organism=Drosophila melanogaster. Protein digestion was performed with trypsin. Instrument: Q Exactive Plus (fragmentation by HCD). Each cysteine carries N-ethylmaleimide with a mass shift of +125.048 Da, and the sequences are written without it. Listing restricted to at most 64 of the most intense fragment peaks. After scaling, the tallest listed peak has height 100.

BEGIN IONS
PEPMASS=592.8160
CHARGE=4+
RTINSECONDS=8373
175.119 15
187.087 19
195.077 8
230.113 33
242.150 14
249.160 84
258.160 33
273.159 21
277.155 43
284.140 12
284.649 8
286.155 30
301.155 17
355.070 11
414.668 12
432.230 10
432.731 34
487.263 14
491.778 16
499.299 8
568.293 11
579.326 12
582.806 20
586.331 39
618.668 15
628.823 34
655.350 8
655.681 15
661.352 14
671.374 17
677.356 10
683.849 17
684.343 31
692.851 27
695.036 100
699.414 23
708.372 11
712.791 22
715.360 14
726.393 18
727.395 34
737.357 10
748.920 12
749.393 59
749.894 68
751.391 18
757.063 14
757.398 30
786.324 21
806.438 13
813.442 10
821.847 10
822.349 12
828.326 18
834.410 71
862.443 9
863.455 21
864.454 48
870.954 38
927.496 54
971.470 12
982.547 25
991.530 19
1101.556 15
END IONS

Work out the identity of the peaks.
175.119 = y_1 +R; 499.299 = y_4 +VQP; 586.331 = y_5 +S; 699.414 = y_6 +L; 982.547 = y_8 +PW; 491.778 = y_8++; 748.920 = y_12++; 813.442 = y_13++ +E; 870.954 = y_14++ +D; 927.496 = y_15++ +I; 618.668 = y_15+++; 991.530 = y_16++ +Q; 661.352 = y_16+++; 695.036 = y_17+++ +T; 757.063 = y_18+++ +W; 286.155 = b_2 +VW; 862.443 = y_14-NH3++; 258.160 = a_2; 757.398 = y_18+++ M+1

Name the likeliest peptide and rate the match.
- VWTQIDETREKPWLSVQPR (prob. 0.99)
Probable co-eluting peptide: YLLQALTHPSYPTNR (3+), giving 277.155 = b_2; 487.263 = y_4; 737.357 = y_6; 834.410 = y_7; 971.470 = y_8